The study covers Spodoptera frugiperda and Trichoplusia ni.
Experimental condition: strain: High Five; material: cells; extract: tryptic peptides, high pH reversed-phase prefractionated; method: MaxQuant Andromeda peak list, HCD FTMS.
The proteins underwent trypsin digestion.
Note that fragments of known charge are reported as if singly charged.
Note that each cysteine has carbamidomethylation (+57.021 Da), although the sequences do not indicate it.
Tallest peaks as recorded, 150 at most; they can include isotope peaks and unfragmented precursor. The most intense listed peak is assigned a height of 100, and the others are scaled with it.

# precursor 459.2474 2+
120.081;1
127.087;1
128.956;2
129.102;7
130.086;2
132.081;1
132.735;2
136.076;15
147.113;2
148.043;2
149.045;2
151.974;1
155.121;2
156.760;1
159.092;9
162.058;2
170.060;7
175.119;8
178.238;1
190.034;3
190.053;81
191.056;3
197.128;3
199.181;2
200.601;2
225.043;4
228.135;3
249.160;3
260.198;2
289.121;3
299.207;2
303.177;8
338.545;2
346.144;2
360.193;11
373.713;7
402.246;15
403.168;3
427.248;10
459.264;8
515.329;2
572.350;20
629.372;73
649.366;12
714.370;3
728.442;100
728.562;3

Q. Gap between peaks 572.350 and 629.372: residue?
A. Difference 57.022, in line with glycine (G) (residue mass 57.021).

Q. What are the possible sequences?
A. (+42.01)-M(+15.99)VGGLVAGR
Posterior probability: 0.99
Competing matches: none close

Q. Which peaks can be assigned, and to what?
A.
162.058,a1
175.119,y1
190.053,b1
191.056,b1 isotope
228.135,internal GGL
289.121,b2
303.177,y3
346.144,b3
402.246,y4
403.168,b4
427.248,p-64^2
515.329,y5
572.350,y6
629.372,y7
728.442,y8